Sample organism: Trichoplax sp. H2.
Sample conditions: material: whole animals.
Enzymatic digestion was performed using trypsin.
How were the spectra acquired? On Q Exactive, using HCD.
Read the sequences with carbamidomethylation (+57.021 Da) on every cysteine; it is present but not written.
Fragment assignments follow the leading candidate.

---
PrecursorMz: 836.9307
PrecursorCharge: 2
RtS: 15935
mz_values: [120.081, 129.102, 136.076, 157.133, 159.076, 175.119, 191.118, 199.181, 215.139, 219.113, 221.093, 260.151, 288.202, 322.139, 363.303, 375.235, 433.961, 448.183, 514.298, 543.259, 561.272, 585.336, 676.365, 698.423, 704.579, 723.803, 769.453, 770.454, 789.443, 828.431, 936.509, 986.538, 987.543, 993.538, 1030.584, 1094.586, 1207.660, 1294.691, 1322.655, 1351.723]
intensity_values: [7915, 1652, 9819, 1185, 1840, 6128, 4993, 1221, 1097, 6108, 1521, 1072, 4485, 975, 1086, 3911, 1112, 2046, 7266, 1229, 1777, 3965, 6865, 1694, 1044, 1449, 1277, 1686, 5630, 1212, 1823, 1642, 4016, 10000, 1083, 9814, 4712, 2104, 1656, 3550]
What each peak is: 175.119 y1, 375.235 y3, 676.365 y6, 789.443 y7, 936.509 y8, 993.538 y9, 1094.586 y10, 1207.660 y11, 1294.691 y12, 1351.723 y13, 221.093 b2, 322.139 b3, 448.183 b5-H2O, 561.272 b6-H2O, 828.431 precursor-NH3^2+, 159.076 internal GT, 215.139 internal LT, 120.081 immonium F, 136.076 immonium Y
Peptide matches:
1. YGTGSLTGFLSVDTVR (confident)
Mods: none
Formula: C74H117N19O25
Mass error: +0.0 ppm
Matched intensity: 62%
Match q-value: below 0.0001
Neutral mass: 1671.847 Da
Order not shown by the fragments: Y1-G2, S11-D13, T14-V15
Probable co-eluting peptide: FAMDGYSEALAPELR, 2+, precursor 835.40. Ions: 219.113 b2, 288.202 y2, 514.298 y4, 585.336 y5, 698.423 y6, 769.453 y7